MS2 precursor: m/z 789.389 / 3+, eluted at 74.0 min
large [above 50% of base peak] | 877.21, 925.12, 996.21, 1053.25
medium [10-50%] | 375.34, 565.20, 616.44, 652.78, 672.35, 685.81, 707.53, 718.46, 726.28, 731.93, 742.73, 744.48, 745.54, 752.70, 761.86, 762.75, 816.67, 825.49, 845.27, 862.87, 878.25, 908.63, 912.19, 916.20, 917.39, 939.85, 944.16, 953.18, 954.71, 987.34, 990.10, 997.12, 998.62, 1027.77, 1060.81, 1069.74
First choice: EVAAFAQFGS[Formyl]DLDAATQQLLSR (very low)
Observed mass: 2365.145 Da
Labelled peaks: 616.44 [y5]; 726.28 [y6-H2O or b14++]; 744.48 [y6]; 825.49 [y15++]; 845.27 [y7]; 916.20 [y8]; 917.39 [y8 isotope]; 925.12 [y17++]; 939.85 [b18++]; 987.34 [y9]; 996.21 [b19++]; 998.62 [y18++]; 1053.25 [b20++]; 1069.74 [y20++]

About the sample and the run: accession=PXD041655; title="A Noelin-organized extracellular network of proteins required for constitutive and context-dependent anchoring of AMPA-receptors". The study's record names Mus musculus and Rattus norvegicus. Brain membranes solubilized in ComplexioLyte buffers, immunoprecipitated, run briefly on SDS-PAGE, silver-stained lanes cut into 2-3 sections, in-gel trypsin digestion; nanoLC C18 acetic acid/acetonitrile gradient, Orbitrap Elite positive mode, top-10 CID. Experimental condition: method: Orbitrap Elite, nanoLC-MS/MS, CID top-10, positive; genotype: wild type; treatment: affinity purification with anti-GluA1-4 antibody mix. Digestion protease: trypsin. For these spectra the fragmentation method was CID. Fragment masses are of low resolution, good to about 0.5 m/z.